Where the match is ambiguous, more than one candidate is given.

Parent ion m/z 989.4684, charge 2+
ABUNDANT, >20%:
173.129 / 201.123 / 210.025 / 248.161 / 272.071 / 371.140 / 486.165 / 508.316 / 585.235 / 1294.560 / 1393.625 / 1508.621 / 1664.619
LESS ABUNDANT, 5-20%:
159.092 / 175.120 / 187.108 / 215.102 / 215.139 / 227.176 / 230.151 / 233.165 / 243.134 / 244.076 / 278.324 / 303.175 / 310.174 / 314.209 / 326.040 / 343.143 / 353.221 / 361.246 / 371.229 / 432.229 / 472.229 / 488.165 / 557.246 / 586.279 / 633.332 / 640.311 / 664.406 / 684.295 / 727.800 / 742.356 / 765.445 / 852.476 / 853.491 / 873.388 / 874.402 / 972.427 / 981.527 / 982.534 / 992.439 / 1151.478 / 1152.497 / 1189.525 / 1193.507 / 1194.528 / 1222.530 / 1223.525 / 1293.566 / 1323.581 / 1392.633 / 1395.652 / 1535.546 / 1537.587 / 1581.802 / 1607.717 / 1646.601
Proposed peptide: SILGVWESNENYFEYK
Match confidence: confident, 99%
Molecular formula: C92H128N20O29; Calculated mass: 1976.9156 Da; Matched intensity: 27%; Cleavages seen: 8 of 15; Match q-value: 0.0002; Stretches of unproven order: S1-I2, W6-E7, S8-N9, E10-Y12, F13-E14, Y15-K16
Peak assignments: 310.174 [y_2], 586.279 [y_4], 992.439 [y_7], 1193.507 [y_9], 1508.621 [y_11], 1607.717 [y_12], 201.123 [b_2], 314.209 [b_3], 371.229 [b_4], 1392.633 [b_12], 353.221 [b_4-H2O], 173.129 [a_2], 159.092 [immonium W], 1393.625 [b_12 isotope]

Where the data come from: Recorded for this sample: organism: Plasmodium falciparum; strain: NF54; extract: streptavidin pull-down of biotinylated proteins; method: nanoLC-MS/MS Orbitrap Exploris 480 DDA positive mode. Protease for the digest: trypsin. Fragmentation by HCD.